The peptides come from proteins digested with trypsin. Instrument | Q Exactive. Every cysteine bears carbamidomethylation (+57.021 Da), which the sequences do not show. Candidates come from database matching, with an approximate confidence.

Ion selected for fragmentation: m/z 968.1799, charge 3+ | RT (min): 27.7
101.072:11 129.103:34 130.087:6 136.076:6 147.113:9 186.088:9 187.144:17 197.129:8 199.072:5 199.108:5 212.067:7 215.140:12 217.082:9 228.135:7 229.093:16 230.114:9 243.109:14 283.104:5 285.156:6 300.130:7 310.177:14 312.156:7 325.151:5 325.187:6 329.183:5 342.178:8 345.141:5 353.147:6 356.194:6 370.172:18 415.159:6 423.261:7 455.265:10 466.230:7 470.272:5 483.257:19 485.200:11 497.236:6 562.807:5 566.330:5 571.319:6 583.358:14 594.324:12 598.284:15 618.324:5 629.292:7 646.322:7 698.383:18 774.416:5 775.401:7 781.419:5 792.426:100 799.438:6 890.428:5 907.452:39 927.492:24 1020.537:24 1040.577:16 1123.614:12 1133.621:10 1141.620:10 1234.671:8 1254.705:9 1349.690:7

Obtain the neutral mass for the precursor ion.
(m/z − 1.00728) × 3 = 2901.518 Da.

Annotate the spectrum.
| m/z | ion |
|---|---|
| 147.11 | y1 |
| 310.18 | y2 |
| 423.26 | y3 |
| 594.32 | y5 |
| 792.43 | y7 |
| 907.45 | y8 |
| 1020.54 | y9 |
| 1133.62 | y10 |
| 1234.67 | y11 |
| 1349.69 | y12 |
| 470.27 | b4 |
| 583.36 | b5 |
| 698.38 | b6 |
| 799.44 | b7 |
| 927.49 | b8 |
| 1040.58 | b9 |
| 1141.62 | b10 |
| 571.32 | b10 2+ |
| 1254.71 | b11 |
| 129.10 | y1-H2O |
| 130.09 | y1-NH3 |
| 774.42 | y7-H2O |
| 775.40 | y7-NH3 |
| 890.43 | y8-NH3 |
| 325.19 | b3-NH3 |
| 566.33 | b5-NH3 |
| 781.42 | b7-H2O |
| 1123.61 | b10-H2O |
| 562.81 | b10-NH3 2+ |
| 186.09 | int NA |
| 187.14 | int LT-CO |
| 197.13 | int LT-H2O |
| 199.07 | int DT-H2O |
| 199.11 | int PT |
| 215.14 | int LT |
| 217.08 | int DT |
| 228.14 | int LN |
| 229.09 | int NN |
| 230.11 | int TQ |
| 243.11 | int NQ |
| 285.16 | int GNL |
| 300.13 | int NNA |
| 329.18 | int TLN |
| 342.18 | int VNQ |
| 345.14 | int DTQ |
| 356.19 | int NQL |
| 370.17 | int PTGN |
| 415.16 | int NNAD |
| 455.27 | int VNQL |
| 483.26 | int PTGNL |
| 646.32 | int PTGNLY |
| 101.07 | immonium Q |
| 136.08 | immonium Y |

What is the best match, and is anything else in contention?
KVNQLDTQLTLNNADTLIDPTGNLYK (0.99)

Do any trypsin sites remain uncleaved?
1, after K1.

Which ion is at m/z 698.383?
The peak at m/z 698.383 is the ion b6, which here means the first 6 residues (KVNQLD), charge 1+.

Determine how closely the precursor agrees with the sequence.
The error is +3.3 ppm, given a calculated m/z of 968.1767.

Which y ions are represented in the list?
y1, y2, y3, y5, y7, y8, y9, y10, y11 and y12.